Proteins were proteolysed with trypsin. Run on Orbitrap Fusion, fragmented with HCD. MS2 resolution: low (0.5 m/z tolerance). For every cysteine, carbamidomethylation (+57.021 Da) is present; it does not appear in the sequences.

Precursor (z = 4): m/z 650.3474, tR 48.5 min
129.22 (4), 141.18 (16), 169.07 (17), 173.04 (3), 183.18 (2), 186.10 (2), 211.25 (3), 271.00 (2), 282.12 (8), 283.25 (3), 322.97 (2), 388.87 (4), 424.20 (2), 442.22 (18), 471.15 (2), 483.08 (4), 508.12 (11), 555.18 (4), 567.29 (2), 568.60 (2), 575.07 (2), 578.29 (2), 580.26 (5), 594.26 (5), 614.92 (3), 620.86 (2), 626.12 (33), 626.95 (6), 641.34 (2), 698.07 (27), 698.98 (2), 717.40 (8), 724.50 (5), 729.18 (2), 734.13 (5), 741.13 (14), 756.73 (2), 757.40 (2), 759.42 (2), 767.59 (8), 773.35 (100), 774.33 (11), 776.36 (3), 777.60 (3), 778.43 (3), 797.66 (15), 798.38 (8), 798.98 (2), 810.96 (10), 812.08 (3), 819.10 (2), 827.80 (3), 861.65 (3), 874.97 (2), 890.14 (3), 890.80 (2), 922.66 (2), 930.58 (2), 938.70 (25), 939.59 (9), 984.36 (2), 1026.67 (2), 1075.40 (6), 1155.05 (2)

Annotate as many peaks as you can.
a2 141.18, b2 169.07, b3 282.12, y8(2+) 508.12, b13(2+) 567.29, a7 580.26, y18(3+) 626.12, y12(2+) or y20(3+) 698.07, y21(3+) 717.40, y22(3+) 741.13, y6 773.35, y6 M+1 774.33, y15(2+) 797.66, y24(3+) 810.96, y16(2+) 861.65, y17(2+) 890.14, y18(2+) 938.70

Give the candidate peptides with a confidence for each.
APLPAGTDPGKGAAPAPDLQEAELRR
Probability correct: 99%
Could also be: none in contention

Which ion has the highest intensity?
The ion y6 gives the peak at m/z 773.35; it corresponds to the last 6 residues (EAELRR), charge 1+.

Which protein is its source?
AsmA-like C-terminal domain-containing protein (KEC54_18655, A0AAX3WAH9), residues 342 to 367; number of other genes with the same peptide: 1.

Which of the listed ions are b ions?
b2, b3 and b13.